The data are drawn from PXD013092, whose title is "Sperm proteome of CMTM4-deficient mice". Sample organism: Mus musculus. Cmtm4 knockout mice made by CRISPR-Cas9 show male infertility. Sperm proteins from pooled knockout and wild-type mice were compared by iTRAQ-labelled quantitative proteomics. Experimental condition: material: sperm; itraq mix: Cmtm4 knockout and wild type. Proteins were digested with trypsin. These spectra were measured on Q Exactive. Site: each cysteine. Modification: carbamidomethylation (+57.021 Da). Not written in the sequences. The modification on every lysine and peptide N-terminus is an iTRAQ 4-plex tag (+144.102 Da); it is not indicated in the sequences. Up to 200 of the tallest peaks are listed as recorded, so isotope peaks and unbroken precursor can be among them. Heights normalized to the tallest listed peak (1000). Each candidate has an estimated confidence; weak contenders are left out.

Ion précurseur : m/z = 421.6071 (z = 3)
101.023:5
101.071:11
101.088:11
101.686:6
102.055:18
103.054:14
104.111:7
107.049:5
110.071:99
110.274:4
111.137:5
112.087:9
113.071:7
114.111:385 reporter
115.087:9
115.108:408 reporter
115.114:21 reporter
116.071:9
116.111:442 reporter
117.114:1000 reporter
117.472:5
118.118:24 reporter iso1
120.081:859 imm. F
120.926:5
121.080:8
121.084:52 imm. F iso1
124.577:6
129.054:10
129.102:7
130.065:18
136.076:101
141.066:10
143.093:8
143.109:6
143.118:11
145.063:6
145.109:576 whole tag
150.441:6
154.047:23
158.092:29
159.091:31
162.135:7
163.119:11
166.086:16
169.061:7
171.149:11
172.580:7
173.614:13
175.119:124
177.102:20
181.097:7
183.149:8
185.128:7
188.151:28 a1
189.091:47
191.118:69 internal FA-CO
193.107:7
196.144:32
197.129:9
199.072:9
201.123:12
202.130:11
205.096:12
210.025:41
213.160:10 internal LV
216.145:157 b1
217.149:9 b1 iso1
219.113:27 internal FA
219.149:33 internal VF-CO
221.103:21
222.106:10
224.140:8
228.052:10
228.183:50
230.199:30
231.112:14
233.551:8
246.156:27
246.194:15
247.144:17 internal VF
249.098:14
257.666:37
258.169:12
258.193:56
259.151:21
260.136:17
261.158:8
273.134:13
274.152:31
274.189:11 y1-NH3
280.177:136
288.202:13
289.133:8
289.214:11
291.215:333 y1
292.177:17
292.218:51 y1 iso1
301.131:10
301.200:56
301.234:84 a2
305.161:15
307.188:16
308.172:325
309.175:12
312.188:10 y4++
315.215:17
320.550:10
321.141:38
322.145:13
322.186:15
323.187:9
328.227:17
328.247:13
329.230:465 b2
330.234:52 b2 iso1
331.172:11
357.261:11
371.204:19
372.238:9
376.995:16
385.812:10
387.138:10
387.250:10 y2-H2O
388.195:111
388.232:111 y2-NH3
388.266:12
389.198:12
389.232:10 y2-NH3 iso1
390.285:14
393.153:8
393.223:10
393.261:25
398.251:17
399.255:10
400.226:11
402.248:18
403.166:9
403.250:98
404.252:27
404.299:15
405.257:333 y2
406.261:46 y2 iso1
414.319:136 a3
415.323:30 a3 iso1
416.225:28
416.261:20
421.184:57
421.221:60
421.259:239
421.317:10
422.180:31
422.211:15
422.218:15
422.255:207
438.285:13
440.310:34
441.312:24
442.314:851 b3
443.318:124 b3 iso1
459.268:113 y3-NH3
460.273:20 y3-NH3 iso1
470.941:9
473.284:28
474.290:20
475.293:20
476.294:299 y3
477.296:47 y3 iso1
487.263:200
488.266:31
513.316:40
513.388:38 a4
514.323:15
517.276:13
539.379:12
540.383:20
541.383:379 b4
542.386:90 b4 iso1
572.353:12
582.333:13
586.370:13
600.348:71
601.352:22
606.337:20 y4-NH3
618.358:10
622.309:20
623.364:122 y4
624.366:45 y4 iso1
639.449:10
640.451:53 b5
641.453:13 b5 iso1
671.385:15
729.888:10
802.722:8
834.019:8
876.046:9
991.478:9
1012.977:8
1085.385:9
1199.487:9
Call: AILVVFANK - 0.99
PTMs: only the fixed ones
Theoretical neutral mass: 1261.8002 Da
Backbone bonds with an ion: 8 of 8
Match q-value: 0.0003
From protein: ADP-ribosylation factor-like protein 1 (Arl1, P61211)
Residues: 119-127
Observed mass: 1261.799 Da